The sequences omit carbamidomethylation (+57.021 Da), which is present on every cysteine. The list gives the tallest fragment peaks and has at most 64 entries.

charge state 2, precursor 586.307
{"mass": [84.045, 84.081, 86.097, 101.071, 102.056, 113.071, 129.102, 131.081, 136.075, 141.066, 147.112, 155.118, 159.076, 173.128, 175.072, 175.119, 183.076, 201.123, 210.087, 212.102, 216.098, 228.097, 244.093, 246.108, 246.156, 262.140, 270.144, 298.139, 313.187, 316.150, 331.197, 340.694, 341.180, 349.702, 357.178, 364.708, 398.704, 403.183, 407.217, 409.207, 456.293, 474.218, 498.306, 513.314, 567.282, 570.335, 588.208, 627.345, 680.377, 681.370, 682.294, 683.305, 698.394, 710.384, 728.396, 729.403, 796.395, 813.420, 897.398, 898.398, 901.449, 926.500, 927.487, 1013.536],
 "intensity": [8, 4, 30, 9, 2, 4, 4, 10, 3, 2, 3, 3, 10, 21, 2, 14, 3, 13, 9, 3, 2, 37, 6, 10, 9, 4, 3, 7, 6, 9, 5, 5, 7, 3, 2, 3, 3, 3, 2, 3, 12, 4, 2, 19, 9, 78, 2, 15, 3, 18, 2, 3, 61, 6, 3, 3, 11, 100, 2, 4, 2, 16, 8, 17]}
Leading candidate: ASSLDQGGPLAR (99%)
PTMs: none
Molecular formula: C48H82N16O18
Monoisotopic mass: 1170.5993 Da
Bond coverage: 9 of 11
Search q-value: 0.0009
Protein: Glutamyl-tRNA(Gln) amidotransferase subunit A (gatA, Q9HVT8)
Neutral mass: 1170.599 Da
Residues the ladder does not order: A1-S2, P9-L10
Fragment annotation: 175.119 y1+, 246.156 y2+, 456.293 y4+, 513.314 y5+, 570.335 y6+, 698.394 y7+, 349.702 y7++, 813.420 y8+, 407.217 y8++, 926.500 y9+, 1013.536 y10+, 159.076 b2+, 246.108 b3+, 474.218 b5+, 681.370 y7-NH3+, 796.395 y8-NH3+, 398.704 y8-NH3++, 141.066 b2-H2O+, 228.097 b3-H2O+, 341.180 b4-H2O+, 131.081 a2+, 173.128 int SL-CO, 175.072 int SS, 201.123 int SL, 212.102 int GGP, 216.098 int DQ-CO, 244.093 int DQ, 298.139 int SLD-H2O, 316.150 int SLD, 357.178 int LDQ, 403.183 int SSLD, 84.045 Imm-Q-NH3, 86.097 Imm-L/I, 101.071 Imm-Q

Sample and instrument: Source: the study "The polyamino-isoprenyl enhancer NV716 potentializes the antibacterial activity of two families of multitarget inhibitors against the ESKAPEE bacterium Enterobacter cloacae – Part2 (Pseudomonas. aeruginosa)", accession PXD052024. Derived from Pseudomonas aeruginosa BWHPSA046. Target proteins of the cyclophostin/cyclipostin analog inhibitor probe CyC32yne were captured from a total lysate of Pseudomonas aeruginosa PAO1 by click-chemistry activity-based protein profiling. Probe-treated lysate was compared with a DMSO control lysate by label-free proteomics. Proteins were subjected to digestion with trypsin. Which instrument? Q Exactive Plus. The software merged each recognised isotope cluster into one peak at charge 1.